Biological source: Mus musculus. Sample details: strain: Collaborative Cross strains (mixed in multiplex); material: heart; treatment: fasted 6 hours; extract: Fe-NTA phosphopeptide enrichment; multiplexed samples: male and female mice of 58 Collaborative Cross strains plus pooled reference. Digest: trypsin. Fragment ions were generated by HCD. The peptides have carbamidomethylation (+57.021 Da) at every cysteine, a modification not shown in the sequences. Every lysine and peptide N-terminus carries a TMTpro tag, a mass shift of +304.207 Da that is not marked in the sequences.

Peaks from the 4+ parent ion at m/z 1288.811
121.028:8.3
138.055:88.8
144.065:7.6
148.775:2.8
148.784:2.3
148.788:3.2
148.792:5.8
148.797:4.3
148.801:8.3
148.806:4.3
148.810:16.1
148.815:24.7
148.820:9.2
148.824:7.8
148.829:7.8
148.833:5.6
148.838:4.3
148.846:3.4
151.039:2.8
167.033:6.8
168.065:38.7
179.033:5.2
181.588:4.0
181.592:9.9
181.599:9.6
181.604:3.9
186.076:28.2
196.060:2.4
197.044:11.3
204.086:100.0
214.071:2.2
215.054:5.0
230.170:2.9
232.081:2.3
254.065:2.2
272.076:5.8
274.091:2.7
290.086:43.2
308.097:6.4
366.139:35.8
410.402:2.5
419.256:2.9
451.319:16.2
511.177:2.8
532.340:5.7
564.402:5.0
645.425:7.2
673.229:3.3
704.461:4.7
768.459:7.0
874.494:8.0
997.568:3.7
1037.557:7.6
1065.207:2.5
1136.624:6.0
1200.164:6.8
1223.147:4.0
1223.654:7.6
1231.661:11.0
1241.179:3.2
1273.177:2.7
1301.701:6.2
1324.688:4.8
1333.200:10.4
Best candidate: NLINDYVSNQTQGM(+15.99)IK, glycosylated (about 2690 Da of glycan, composition uncertain)
ID confidence: 0.90
Competing matches: none in contention
Measured neutral mass: 5151.215 Da
Identified fragments:
121.028:8.3 "none"
138.055:88.8 "HexNAc fragment"
144.065:7.6 "HexNAc fragment"
148.775:2.8 "none"
148.784:2.3 "none"
148.788:3.2 "none"
148.792:5.8 "none"
148.797:4.3 "none"
148.801:8.3 "none"
148.806:4.3 "none"
148.810:16.1 "none"
148.815:24.7 "none"
148.820:9.2 "none"
148.824:7.8 "none"
148.829:7.8 "none"
148.833:5.6 "none"
148.838:4.3 "none"
148.846:3.4 "none"
151.039:2.8 "none"
167.033:6.8 "none"
168.065:38.7 "HexNAc-2H2O"
179.033:5.2 "none"
181.588:4.0 "none"
181.592:9.9 "none"
181.599:9.6 "none"
181.604:3.9 "none"
186.076:28.2 "HexNAc-H2O"
196.060:2.4 "none"
197.044:11.3 "none"
204.086:100.0 "HexNAc"
214.071:2.2 "none"
215.054:5.0 "none"
230.170:2.9 "none"
232.081:2.3 "none"
254.065:2.2 "none"
272.076:5.8 "none"
274.091:2.7 "none"
290.086:43.2 "NeuGc-H2O"
308.097:6.4 "NeuGc"
366.139:35.8 "HexHexNAc"
410.402:2.5 "none"
419.256:2.9 "b_1"
451.319:16.2 "y_1"
511.177:2.8 "none"
532.340:5.7 "b_2"
564.402:5.0 "y_2"
645.425:7.2 "b_3"
673.229:3.3 "none"
704.461:4.7 "y_4-CH4SO"
768.459:7.0 "y_4"
874.494:8.0 "b_5"
997.568:3.7 "y_6"
1037.557:7.6 "b_6"
1065.207:2.5 "none"
1136.624:6.0 "b_7"
1200.164:6.8 "none"
1223.147:4.0 "none"
1223.654:7.6 "b_8"
1231.661:11.0 "Y0++"
1241.179:3.2 "none"
1273.177:2.7 "none"
1301.701:6.2 "none"
1324.688:4.8 "none"
1333.200:10.4 "Y1++"